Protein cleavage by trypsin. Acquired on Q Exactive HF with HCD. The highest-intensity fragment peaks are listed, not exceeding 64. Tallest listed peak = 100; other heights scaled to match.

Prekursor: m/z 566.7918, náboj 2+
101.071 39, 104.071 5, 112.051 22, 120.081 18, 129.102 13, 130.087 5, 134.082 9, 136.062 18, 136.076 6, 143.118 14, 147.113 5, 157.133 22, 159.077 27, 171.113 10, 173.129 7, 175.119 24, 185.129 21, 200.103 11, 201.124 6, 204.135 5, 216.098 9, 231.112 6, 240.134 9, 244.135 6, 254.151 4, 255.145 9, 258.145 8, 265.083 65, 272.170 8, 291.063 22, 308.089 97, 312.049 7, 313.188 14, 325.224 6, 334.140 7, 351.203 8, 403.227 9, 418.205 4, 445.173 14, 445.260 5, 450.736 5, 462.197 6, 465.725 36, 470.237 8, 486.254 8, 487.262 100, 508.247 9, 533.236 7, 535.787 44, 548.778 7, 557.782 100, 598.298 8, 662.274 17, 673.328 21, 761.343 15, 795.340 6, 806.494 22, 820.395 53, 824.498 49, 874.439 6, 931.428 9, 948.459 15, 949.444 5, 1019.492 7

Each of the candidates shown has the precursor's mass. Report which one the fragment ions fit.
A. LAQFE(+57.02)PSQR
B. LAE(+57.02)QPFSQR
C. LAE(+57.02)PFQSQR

(A)
Match counts for b and y ions: 9 for A, 4 for B and 4 for C.

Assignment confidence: highly likely, 90%
Annotation: {"101.071": "imm. Q", "120.081": "imm. F", "157.133": "a2", "175.119": "y1", "185.129": "b2", "244.135": "y4^2", "313.188": "b3", "462.197": "int(QFE(+57.02))", "465.725": "y7-H2O^2", "470.237": "y4-NH3", "487.262": "y4", "533.236": "int(AQFE(+57.02))", "557.782": "p-H2O^2", "673.328": "y5", "820.395": "y6", "931.428": "y7-NH3", "948.459": "y7", "1019.492": "y8"}